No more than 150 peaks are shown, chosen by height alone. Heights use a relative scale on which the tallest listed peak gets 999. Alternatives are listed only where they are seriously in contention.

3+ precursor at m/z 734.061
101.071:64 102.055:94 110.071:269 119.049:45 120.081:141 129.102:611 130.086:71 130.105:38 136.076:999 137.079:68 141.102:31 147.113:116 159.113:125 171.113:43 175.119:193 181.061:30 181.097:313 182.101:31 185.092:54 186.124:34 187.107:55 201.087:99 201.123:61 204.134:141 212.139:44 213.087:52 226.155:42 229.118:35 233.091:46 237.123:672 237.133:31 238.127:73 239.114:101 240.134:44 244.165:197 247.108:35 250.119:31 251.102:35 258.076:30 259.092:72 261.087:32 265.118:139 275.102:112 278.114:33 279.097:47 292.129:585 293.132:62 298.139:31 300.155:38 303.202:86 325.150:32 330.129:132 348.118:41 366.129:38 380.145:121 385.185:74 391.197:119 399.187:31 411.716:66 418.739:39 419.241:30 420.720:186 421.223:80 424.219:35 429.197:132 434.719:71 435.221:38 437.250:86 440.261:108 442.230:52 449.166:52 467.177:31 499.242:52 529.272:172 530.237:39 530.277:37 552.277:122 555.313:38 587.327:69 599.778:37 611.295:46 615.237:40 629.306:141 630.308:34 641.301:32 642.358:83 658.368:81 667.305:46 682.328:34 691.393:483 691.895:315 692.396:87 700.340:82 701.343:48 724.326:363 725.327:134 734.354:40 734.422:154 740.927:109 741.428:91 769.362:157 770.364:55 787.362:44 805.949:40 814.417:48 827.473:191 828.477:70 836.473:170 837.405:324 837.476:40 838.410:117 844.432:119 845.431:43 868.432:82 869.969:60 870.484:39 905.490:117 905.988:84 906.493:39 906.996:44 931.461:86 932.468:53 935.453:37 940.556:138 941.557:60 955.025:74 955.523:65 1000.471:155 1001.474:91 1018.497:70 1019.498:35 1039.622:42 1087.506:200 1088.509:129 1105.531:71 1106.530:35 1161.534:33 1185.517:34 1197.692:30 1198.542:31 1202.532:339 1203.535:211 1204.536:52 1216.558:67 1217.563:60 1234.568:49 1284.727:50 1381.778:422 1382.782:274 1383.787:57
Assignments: 175.119 y1 +R, 529.272 y4 +PQE, 642.358 y5 +L, 827.473 y7 +GK, 940.556 y8 +I, 1039.622 y9 +V, 1197.692 y11 +GT, 1284.727 y12 +S, 1381.778 y13 +P, 691.393 y13++, 740.927 y14++ +V, 869.969 y16++ +EE, 905.490 y17++ +A, 955.025 y18++ +V, 292.129 b2 +YQ, 391.197 b3 +V, 1161.534 b11, 275.102 b2-NH3, 300.155 int. VAE, 330.129 int. AEE, 429.197 int. VAEE, 442.230 int. PSGTV, 555.313 int. PSGTVI, 101.071 imm Q, 102.055 imm E, 136.076 imm Y, 137.079 imm Y M+1, 293.132 b2 M+1, 530.277 y4 M+1, 691.895 y13++ M+1, 692.396 y13++ M+2, 741.428 y14++ M+1, 828.477 y7 M+1, 905.988 y17++ M+1, 906.493 y17++ M+2, 906.996 y17++ M+3, 941.557 y8 M+1, 955.523 y18++ M+1, 1382.782 y13 M+1, 1383.787 y13 M+2
Proposed peptide: YQVAEEVPSGTVIGKLPQER
Chance of being right: 0.99
Modifications: none | Chemical formula: C97H158N26O32 | Monoisotopic mass: 2199.1535 Da | Backbone bonds with an ion: 13 of 19 | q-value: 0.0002 | Neutral mass: 2199.161 Da | Residues whose order the peaks leave open: Y1-Q2, G10-T11, G14-K15, P17-E19
Another precursor seems to contribute: TYDSYLGDDYVR, charge 2, m/z 733.83; its peaks: 265.118 b2, 380.145 b3, 437.250 y3, 467.177 b4, 552.277 y4, 667.305 y5, 724.326 y6, 837.405 y7, 1000.471 y8, 1087.506 y9, 1202.532 y10

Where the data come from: The proteins had been digested by trypsin. The instrument in this experiment was Q Exactive HF-X.